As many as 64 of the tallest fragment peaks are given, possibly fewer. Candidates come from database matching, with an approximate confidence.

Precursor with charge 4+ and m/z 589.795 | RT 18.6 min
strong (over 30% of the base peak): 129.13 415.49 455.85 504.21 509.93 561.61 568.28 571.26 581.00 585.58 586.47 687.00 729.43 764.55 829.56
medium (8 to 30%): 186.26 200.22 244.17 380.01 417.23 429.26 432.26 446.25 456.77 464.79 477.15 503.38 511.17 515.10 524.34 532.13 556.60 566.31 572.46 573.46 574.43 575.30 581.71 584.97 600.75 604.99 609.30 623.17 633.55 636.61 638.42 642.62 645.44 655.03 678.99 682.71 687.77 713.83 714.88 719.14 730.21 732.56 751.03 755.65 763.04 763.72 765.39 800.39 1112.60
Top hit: DSSRPADKAMGKPGEPSAAASTPK (0.99)
Theoretical neutral mass: 2355.1489 Da
Intensity explained: 38%
Backbone bonds with an ion: 11 of 23
From protein: Translation initiation factor 2 (TK0001_5588, A0A2N9AXV3)
Observed mass: 2355.151 Da
Peak labels: 129.13 is y1-H2O+ | 244.17 is y2+ | 415.49 is y9++ | 429.26 is b4-NH3+ or b8++ | 432.26 is y4+ | 446.25 is b4+ | 464.79 is b9++ | 503.38 is y5+ | 574.43 is y6+ | 585.58 is parent-H2O++++ | 623.17 is b12++ | 645.44 is y7+ | 729.43 is b7+ | 732.56 is y8+ | 755.65 is b15-H2O++ | 764.55 is b15++ | 829.56 is y9+ | 1112.60 is y12+

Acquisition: The origin of the sample is Methylorubrum extorquens PA1. The sample: strain: PA1; material: bacterial cells. enzyme=trypsin. Mass spectrometer: Orbitrap Fusion. Fragmentation method: HCD. Fragments were measured at unit resolution, so match them within 0.5 m/z.